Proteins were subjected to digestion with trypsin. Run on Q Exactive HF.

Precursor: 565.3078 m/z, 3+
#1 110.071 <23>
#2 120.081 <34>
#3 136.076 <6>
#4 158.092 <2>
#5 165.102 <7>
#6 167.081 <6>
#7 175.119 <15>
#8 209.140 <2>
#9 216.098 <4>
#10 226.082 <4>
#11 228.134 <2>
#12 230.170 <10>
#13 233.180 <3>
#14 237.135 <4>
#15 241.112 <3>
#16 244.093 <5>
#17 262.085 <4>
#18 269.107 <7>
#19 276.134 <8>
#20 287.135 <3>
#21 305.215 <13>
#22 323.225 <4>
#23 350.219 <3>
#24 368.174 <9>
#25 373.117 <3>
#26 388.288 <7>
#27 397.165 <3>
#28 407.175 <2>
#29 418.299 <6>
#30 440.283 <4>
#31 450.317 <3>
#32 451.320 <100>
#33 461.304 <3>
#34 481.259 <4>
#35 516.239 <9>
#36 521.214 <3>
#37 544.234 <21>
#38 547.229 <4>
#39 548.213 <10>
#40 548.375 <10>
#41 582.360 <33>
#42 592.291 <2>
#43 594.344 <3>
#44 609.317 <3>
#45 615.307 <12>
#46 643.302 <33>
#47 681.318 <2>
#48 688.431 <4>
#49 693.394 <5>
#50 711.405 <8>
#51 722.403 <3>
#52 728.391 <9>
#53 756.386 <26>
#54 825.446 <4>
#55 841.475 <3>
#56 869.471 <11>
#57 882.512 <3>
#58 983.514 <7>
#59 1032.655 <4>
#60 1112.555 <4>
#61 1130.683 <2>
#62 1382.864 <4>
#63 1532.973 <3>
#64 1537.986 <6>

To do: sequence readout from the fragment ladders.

In neutral form, the 3+ precursor at m/z 565.3078 has a mass of 1692.902 Da.

y series read C-terminus first; origin at water plus a proton (19.018):
y1 451.320: +432.302 = K(+304.21)
y2 582.360: +131.040 = M
y3 711.405: +129.045 = E
y4 825.446: +114.041 = N
Remainder from the last y ion to MH+: 868.46 = a gap (residues unknown)

b series, N-terminal end first, starting from the mass of a proton (1.007):
b2 276.134: +275.127 = a gap, perhaps F + Q
b3 407.175: +131.041 = M
b4 544.234: +137.059 = H
b5 643.302: +99.068 = V
b6 756.386: +113.084 = L/I
b7 869.471: +113.085 = L/I
b8 983.514: +114.043 = N
b9 1112.555: +129.041 = E
Subtract the last b ion from the whole peptide (MH+, less water): 563.34 = a gap, perhaps K(+304.21) + M

Reading, N- to C-terminus: <gap 275.127>MHVLLNEMK(tmtpro) (unresolved stretches are given as masses). I and L are not distinguished.

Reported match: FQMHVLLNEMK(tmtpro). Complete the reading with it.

- FQ: calculated 275.127, observed 275.127
Total: 1692.902 Da calculated, 1692.902 Da from the precursor.

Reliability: confident, 99%
Fragment annotation:
mz,ion
451.320,y1
582.360,y2
711.405,y3
825.446,y4
276.134,b2
407.175,b3
544.234,b4
643.302,b5
756.386,b6
869.471,b7
983.514,b8
1112.555,b9
693.394,y3-H2O
516.239,a4
615.307,a5
728.391,a6
841.475,a7
209.140,internal HV-CO
216.098,internal NE-CO
226.082,internal NE-H2O
228.134,internal LN
237.135,internal HV
241.112,internal MH-CO
244.093,internal NE
269.107,internal MH
350.219,internal HVL
368.174,internal MHV
397.165,internal QMH
481.259,internal MHVL
110.071,imm(H)
120.081,imm(F)
305.215,whole tag